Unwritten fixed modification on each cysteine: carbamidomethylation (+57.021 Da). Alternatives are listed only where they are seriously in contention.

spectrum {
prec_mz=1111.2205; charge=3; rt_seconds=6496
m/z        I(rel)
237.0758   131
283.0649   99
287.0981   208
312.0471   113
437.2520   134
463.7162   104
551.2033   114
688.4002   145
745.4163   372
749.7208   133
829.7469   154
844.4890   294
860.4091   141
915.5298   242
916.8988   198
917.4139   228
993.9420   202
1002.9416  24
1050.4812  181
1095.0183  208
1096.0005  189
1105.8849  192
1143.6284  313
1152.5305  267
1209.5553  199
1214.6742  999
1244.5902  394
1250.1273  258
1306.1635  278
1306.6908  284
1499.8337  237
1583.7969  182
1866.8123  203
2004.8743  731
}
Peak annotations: no assignments
Candidates, best first: not identified

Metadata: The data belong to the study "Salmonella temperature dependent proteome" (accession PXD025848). organism=Salmonella enterica subsp. enterica serovar Typhimurium str. 14028S. The sample: strain: 14028s (NCTC 12023); genotype: wild type; material: whole cell lysate; treatment: growth temperature 20 °C; medium: LB medium. The protein sample was treated with trypsin for digestion. MS/MS acquired on Q Exactive.